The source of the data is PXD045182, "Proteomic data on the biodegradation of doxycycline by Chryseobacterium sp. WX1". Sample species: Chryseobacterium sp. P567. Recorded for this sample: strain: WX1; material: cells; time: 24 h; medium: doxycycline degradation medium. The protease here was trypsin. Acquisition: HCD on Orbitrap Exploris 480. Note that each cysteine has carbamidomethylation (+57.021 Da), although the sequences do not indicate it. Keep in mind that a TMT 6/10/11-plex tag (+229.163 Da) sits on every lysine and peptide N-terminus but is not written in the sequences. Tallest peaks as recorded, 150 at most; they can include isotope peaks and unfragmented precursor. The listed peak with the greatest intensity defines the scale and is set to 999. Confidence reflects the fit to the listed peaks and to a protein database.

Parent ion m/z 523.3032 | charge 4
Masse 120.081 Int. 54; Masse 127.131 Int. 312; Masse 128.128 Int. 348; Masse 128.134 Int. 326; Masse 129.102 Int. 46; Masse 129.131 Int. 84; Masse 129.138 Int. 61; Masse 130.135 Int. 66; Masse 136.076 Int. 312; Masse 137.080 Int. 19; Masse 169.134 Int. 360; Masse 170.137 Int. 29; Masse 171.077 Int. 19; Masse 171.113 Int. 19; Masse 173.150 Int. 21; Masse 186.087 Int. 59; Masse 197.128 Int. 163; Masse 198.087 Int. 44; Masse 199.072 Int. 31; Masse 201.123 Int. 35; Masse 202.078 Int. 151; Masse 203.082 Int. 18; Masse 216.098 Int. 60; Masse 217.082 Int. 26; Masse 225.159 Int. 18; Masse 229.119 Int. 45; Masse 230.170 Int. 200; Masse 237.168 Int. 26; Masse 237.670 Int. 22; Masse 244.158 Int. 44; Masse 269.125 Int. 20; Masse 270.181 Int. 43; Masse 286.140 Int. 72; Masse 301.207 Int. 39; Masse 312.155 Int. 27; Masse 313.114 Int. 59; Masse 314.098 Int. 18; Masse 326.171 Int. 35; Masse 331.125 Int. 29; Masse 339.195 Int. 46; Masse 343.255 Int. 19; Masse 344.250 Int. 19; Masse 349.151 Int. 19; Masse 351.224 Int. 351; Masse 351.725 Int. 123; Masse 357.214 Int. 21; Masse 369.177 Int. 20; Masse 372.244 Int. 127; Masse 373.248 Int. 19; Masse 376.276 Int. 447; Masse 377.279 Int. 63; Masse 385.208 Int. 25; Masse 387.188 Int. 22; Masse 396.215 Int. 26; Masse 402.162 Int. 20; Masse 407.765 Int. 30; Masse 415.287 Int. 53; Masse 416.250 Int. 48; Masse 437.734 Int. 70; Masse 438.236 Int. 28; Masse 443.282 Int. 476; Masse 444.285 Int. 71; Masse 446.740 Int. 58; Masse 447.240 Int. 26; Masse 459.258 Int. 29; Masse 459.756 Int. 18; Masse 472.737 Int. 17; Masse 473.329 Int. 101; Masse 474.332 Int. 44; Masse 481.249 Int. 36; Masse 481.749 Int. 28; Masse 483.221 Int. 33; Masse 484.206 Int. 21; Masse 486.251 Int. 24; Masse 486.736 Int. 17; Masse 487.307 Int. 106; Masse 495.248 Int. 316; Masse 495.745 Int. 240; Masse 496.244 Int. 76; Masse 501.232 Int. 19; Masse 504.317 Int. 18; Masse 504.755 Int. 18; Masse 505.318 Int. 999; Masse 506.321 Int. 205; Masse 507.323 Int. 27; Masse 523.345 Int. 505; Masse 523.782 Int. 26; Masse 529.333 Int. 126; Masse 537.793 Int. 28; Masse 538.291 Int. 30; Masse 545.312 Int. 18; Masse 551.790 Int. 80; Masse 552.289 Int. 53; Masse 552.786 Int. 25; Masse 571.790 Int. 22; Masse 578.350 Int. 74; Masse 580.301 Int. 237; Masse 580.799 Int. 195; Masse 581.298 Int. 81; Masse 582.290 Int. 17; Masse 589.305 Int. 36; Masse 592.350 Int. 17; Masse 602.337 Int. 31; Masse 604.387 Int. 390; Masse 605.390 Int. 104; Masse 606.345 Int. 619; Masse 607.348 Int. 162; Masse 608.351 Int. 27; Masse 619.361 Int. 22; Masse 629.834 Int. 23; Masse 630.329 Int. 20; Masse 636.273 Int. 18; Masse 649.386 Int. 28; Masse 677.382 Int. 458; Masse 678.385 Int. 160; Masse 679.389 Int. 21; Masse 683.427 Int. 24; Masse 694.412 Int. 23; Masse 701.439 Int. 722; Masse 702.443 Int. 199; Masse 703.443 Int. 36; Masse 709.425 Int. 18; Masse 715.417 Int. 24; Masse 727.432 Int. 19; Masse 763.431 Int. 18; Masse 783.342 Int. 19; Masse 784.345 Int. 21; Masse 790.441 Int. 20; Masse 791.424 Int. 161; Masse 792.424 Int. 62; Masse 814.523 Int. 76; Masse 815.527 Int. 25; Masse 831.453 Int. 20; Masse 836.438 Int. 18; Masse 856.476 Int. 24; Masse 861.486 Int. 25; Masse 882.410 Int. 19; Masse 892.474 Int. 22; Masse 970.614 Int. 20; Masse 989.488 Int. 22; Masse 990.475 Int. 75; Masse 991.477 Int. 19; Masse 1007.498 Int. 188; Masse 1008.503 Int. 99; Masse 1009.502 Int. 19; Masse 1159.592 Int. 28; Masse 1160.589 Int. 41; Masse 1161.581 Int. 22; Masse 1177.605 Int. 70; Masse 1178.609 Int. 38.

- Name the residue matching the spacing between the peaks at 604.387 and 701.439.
  Here the gap is 97.052, a match for proline (P) with its residue mass of 97.053.

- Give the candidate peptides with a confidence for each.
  {"AAAYANTDLGVLPVEK": "confident"}

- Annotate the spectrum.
  127.131 → reporter ion
128.128 → reporter ion
128.134 → reporter ion
129.131 → reporter ion
129.138 → reporter ion
130.135 → reporter ion
136.076 → Imm-Y
137.080 → Imm-Y iso1
169.134 → PV-CO internal
170.137 → PV-CO internal iso1
171.113 → LG internal
186.087 → AN internal
197.128 → PV internal
198.087 → NT-H2O internal
199.072 → TD-H2O internal
201.123 → DL-CO internal
216.098 → NT internal
217.082 → TD internal
229.119 → DL internal
230.170 → tag ion
244.158 → y2-H2O^2+
270.181 → LGV internal
286.140 → DLG internal
301.207 → b1
313.114 → NTD-H2O internal
326.171 → PVE internal
331.125 → NTD internal
344.250 → a2
349.151 → YAN internal
351.224 → y4^2+
351.725 → y4^2+ iso1
372.244 → b2
373.248 → b2 iso1
376.276 → y1
377.279 → y1 iso1
385.208 → DLGV internal
387.188 → TDLG internal
402.162 → ANTD internal
407.765 → y5^2+
415.287 → a3
443.282 → b3
444.285 → b3 iso1
487.307 → y2-H2O
505.318 → y2
506.321 → y2 iso1
507.323 → y2 iso2
578.350 → a4
604.387 → y3
605.390 → y3 iso1
606.345 → b4
607.348 → b4 iso1
608.351 → b4 iso2
649.386 → a5
677.382 → b5
678.385 → b5 iso1
679.389 → b5 iso2
683.427 → y4-H2O
701.439 → y4
702.443 → y4 iso1
703.443 → y4 iso2
763.431 → a6
791.424 → b6
792.424 → b6 iso1
814.523 → y5
815.527 → y5 iso1
892.474 → b7
970.614 → y7
989.488 → b8-H2O
990.475 → b8-NH3
991.477 → b8-NH3 iso1
1007.498 → b8
1008.503 → b8 iso1
1009.502 → b8 iso2
1159.592 → b10-H2O
1177.605 → b10
1178.609 → b10 iso1

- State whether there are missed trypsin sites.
  No.

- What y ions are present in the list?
  y1, y2, y3, y4, y5 and y7.